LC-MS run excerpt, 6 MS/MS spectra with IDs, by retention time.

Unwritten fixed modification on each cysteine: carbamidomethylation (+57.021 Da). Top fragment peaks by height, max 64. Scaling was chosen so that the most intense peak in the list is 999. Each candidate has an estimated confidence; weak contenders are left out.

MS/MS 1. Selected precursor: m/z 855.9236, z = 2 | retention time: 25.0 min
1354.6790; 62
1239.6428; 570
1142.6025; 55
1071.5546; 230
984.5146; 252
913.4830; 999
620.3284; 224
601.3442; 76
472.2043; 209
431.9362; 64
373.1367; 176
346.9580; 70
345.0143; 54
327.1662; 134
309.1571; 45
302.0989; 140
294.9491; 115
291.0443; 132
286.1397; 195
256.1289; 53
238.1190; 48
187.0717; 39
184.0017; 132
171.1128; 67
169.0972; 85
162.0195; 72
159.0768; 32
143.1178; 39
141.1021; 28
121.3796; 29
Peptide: VADADPASAPSQGALQGR, probability 99%
Precursor error: -0.4 ppm
From protein: Ras-related protein Rab-34, isoform NARR (RAB34, P0DI83)
Residues: 128-145
Fragment assignments:
141.1021	internal PA-CO
143.1178	a(2)
159.0768	internal AS
169.0972	internal PA
171.1128	b(2)
187.0717	internal AD
238.1190	internal PAS-H2O
256.1289	internal PAS
286.1397	b(3)
302.0989	internal DAD
327.1662	internal PASA
373.1367	internal ADAD
472.2043	b(5)
601.3442	y(6)
620.3284	y(13)++
913.4830	y(9)
984.5146	y(10)
1071.5546	y(11)
1142.6025	y(12)
1239.6428	y(13)
1354.6790	y(14)

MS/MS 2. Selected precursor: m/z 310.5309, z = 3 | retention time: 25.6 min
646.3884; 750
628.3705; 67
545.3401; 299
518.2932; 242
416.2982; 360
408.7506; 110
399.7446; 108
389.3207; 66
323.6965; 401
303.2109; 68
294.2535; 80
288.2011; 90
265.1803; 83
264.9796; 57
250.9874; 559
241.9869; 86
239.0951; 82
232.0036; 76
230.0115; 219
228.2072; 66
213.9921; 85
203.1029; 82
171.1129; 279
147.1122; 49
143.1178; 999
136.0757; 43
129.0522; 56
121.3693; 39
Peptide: LGLTEIRK, probability 99%
Precursor error: +0.3 ppm
From protein: U4/U6 small nuclear ribonucleoprotein Prp31 (PRPF31, Q8WWY3)
Residues: 366-373
Fragment assignments:
143.1178	a(2)
147.1122	y(1)
171.1129	b(2)
303.2109	y(2)
323.6965	y(5)++
399.7446	y(7)-H2O++
408.7506	y(7)++
416.2982	y(3)
545.3401	y(4)
646.3884	y(5)

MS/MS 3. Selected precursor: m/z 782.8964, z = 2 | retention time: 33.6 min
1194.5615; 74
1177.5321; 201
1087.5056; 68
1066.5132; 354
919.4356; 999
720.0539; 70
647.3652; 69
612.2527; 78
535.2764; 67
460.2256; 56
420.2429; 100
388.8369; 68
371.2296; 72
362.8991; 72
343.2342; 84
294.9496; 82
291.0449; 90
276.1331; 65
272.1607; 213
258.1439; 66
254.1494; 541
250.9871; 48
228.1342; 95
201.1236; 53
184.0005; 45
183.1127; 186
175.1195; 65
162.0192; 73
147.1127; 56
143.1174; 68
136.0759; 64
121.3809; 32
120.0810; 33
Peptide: ISAVQFPESADTTAK, probability 99%
Precursor error: +0.1 ppm
From protein: cGMP-inhibited 3',5'-cyclic phosphodiesterase 3A (PDE3A, Q14432)
Residues: 542-556
Fragment assignments:
120.0810	imm(F)
147.1127	y(1)
183.1127	b(2)-H2O
201.1236	b(2)
228.1342	internal VQ
254.1494	b(3)-H2O
258.1439	internal SAV
272.1607	b(3)
276.1331	internal QF
343.2342	a(4)
371.2296	b(4)
420.2429	y(4)
460.2256	y(9)++
535.2764	y(5)
919.4356	y(9)
1066.5132	y(10)
1177.5321	y(11)-NH3
1194.5615	y(11)

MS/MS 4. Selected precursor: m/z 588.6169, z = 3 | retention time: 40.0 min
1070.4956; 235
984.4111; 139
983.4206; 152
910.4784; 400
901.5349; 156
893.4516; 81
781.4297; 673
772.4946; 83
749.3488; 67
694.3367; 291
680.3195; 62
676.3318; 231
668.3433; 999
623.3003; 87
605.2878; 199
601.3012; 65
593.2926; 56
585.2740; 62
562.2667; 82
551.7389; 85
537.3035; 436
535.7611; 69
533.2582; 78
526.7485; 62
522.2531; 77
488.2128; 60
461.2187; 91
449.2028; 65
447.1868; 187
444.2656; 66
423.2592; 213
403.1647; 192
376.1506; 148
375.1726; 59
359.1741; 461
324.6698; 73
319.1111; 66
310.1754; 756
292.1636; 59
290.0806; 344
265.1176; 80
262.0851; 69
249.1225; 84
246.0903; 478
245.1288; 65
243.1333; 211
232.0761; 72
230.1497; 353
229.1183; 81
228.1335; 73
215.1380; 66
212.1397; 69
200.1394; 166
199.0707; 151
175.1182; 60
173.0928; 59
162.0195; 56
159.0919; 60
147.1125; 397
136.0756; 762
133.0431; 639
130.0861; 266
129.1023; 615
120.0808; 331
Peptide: TKEYTACELMNIYK, probability 99%
Precursor error: +1.1 ppm
From protein: Phenylalanine--tRNA ligase beta subunit (FARSB, Q9NSD9)
Residues: 189-202
Fragment assignments:
129.1023	y(1)-H2O
130.0861	y(1)-NH3
133.0431	imm(C(cam))
136.0756	imm(Y)
147.1125	y(1)
173.0928	internal TA
200.1394	internal NI-CO
212.1397	b(2)-H2O
215.1380	internal EL-CO
228.1335	internal NI
230.1497	b(2)
232.0761	internal AC
243.1333	internal EL
246.0903	internal MN
262.0851	internal CE-CO
265.1176	internal YT
290.0806	internal CE
292.1636	y(2)-H2O
310.1754	y(2)
359.1741	internal LMN
403.1647	internal CEL
423.2592	y(3)
488.2128	internal ELMN
522.2531	b(4)
526.7485	y(8)-H2O++
535.7611	y(8)++
537.3035	y(4)
562.2667	y(9)-H2O++
605.2878	b(5)-H2O
623.3003	b(5)
668.3433	y(5)
676.3318	b(6)-H2O
694.3367	b(6)
781.4297	y(6)
893.4516	y(7)-NH3
910.4784	y(7)
983.4206	b(8)
1070.4956	y(8)

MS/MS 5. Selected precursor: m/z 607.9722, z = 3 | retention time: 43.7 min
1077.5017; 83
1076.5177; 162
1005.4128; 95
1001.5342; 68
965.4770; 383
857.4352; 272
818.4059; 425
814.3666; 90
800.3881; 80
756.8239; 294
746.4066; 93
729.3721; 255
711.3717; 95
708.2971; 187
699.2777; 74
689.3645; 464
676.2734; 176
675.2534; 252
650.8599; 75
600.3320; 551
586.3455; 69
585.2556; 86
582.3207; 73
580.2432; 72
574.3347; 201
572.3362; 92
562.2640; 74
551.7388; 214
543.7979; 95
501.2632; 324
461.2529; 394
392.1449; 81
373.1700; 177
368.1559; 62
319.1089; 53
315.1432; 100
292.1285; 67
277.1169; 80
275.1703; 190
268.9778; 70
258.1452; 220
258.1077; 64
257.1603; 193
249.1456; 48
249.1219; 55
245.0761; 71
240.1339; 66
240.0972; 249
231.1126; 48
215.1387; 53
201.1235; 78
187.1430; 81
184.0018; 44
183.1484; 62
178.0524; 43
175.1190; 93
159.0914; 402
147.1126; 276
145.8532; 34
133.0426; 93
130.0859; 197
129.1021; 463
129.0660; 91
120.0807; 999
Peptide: KVSEGVEQFEDIWQK, probability 99%
Precursor error: +0.2 ppm
From protein: CCR4-NOT transcription complex subunit 3 (CNOT3, O75175)
Residues: 17-31
Fragment assignments:
120.0807	imm(F)
129.1021	y(1)-H2O
130.0859	y(1)-NH3
147.1126	y(1)
159.0914	imm(W)
240.0972	internal EQ-H2O
245.0761	internal ED
249.1219	internal FE-CO
257.1603	y(2)-H2O
258.1077	internal EQ
258.1452	y(2)-NH3
275.1703	y(2)
277.1169	internal FE
315.1432	internal WQ
373.1700	internal VSEG
392.1449	internal FED
461.2529	y(3)
501.2632	b(5)
572.3362	a(6)
574.3347	y(4)
582.3207	b(6)-H2O
600.3320	b(6)
689.3645	y(5)
711.3717	b(7)-H2O
729.3721	b(7)
800.3881	y(6)-H2O
818.4059	y(6)
857.4352	b(8)
965.4770	y(7)
1076.5177	y(8)-NH3

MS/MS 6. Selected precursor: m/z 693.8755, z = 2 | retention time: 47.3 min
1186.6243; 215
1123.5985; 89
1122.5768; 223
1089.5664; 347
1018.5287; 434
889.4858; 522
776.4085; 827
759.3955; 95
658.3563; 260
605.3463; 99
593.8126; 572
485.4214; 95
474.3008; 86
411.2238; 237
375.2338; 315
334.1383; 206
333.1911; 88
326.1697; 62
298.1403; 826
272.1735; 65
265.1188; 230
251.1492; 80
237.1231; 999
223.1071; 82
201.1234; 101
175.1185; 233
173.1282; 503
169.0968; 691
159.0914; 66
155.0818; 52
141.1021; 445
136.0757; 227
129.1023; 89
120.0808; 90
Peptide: SLPAELGNMVSLR, probability 99%
Precursor error: +2.0 ppm
Fragment assignments:
141.1021	internal PA-CO
169.0968	internal PA
173.1282	a(2)
175.1185	y(1)
201.1234	b(2)
298.1403	internal PAE
375.2338	y(3)
411.2238	internal LPAE
474.3008	y(4)
593.8126	y(11)++
605.3463	y(5)
776.4085	y(7)
889.4858	y(8)
1018.5287	y(9)
1089.5664	y(10)
1186.6243	y(11)

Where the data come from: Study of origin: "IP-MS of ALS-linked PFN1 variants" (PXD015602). In terms of species, the sample is from Homo sapiens. Conditions of this sample: extract: immunoprecipitation of PFN1. The enzyme used for digestion was trypsin. Spectra were recorded on Q Exactive using HCD fragmentation.